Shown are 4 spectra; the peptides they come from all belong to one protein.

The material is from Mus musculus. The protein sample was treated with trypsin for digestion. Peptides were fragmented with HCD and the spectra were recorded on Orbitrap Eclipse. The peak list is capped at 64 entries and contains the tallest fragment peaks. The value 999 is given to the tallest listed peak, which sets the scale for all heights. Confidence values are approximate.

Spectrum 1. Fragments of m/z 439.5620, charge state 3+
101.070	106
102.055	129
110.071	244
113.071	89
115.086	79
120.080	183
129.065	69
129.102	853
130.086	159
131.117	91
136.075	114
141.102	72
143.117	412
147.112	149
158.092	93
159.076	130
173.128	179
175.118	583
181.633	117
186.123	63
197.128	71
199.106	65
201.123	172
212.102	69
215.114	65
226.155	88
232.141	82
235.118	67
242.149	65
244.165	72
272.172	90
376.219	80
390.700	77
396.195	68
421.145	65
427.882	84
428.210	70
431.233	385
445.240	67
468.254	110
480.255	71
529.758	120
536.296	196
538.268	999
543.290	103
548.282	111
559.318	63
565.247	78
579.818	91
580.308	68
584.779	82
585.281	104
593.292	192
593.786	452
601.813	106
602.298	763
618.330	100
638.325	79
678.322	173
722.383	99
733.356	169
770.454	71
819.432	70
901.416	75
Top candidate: LQGERDEWKR, confident, 99%
Marked peaks: 101.070 Imm-Q; 102.055 Imm-E; 158.092 y1-NH3; 175.118 y1; 242.149 b2; 428.210 b4; 445.240 y6++; 529.758 y8-NH3++; 538.268 y8++; 593.292 y9-H2O++; 593.786 y9-NH3++; 602.298 y9++; 618.330 y4; 733.356 y5

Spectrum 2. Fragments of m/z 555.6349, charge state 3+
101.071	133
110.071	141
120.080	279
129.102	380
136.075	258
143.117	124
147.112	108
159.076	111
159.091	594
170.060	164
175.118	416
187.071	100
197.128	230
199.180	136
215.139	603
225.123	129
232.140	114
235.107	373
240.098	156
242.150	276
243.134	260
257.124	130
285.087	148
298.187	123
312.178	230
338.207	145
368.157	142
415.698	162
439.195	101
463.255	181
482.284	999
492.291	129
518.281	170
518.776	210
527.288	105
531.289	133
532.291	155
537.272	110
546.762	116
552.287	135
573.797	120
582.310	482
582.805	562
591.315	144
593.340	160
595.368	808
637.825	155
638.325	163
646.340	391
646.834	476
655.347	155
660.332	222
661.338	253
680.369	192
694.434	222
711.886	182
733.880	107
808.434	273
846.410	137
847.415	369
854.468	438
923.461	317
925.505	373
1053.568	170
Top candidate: ELLQQQAC(cam)VLGLHR, confident, 99%
Marked peaks: 101.071 Imm-Q; 110.071 Imm-H; 175.118 y1; 215.139 a2; 225.123 b2-H2O; 242.150 internal LQ; 243.134 b2; 257.124 internal QQ; 298.187 y5++; 312.178 y2; 338.207 b3-H2O; 463.255 y8++; 482.284 y4; 518.776 y9-NH3++; 527.288 y9++; 582.805 y10-NH3++; 591.315 y10++; 595.368 y5; 646.834 y11-NH3++; 655.347 y11++; 694.434 y6; 711.886 y12++; 854.468 y7; 925.505 y8; 1053.568 y9

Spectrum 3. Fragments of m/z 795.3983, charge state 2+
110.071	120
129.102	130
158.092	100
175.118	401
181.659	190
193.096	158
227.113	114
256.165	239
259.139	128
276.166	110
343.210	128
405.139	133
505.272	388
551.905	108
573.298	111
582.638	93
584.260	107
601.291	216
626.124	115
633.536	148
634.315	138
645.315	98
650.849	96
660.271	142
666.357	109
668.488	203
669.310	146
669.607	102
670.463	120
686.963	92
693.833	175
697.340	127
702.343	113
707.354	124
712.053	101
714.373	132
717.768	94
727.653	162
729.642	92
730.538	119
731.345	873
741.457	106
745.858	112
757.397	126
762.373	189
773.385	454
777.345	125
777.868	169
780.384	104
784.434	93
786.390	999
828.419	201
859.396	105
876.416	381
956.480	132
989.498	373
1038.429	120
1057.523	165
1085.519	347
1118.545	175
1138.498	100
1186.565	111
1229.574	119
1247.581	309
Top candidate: VSREELNQETQTR, confident, 99%
Marked peaks: 158.092 y1-NH3; 175.118 y1; 259.139 y2-NH3; 276.166 y2; 343.210 b3; 505.272 y4; 573.298 a5; 584.260 b5-NH3; 601.291 b5; 634.315 y5; 693.833 y11-NH3++; 702.343 y11++; 714.373 b6; 745.858 y12++; 762.373 y6; 786.390 prec-H2O++; 828.419 b7; 859.396 y7-NH3; 876.416 y7; 956.480 b8; 989.498 y8; 1057.523 a9; 1085.519 b9; 1118.545 y9; 1186.565 b10; 1229.574 y10-H2O; 1247.581 y10

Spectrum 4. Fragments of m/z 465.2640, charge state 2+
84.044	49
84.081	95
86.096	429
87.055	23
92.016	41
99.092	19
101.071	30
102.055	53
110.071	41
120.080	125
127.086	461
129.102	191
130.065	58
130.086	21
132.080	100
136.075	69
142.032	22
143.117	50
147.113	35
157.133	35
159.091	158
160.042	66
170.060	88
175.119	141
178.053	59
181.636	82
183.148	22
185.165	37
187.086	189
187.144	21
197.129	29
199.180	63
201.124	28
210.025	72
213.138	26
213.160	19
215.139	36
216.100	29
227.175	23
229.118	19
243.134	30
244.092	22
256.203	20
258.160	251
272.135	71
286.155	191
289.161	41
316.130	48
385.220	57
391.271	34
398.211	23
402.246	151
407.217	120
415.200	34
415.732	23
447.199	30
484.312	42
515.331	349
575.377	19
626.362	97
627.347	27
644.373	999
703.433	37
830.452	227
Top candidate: VWEILNR, confident, 99%
Marked peaks: 84.044 Imm-E-H2O; 86.096 Imm-L/I; 87.055 Imm-N; 102.055 Imm-E; 159.091 Imm-W; 175.119 y1; 199.180 internal IL-CO; 215.139 internal EI-CO; 227.175 internal IL; 243.134 internal EI; 258.160 a2; 272.135 y2-NH3; 286.155 b2; 289.161 y2; 316.130 internal WE; 385.220 y3-NH3; 402.246 y3; 407.217 y6-NH3++; 415.200 b3; 415.732 y6++; 515.331 y4; 626.362 y5-H2O; 627.347 y5-NH3; 644.373 y5; 830.452 y6

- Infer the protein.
  Envoplakin (Evpl, Q9D952).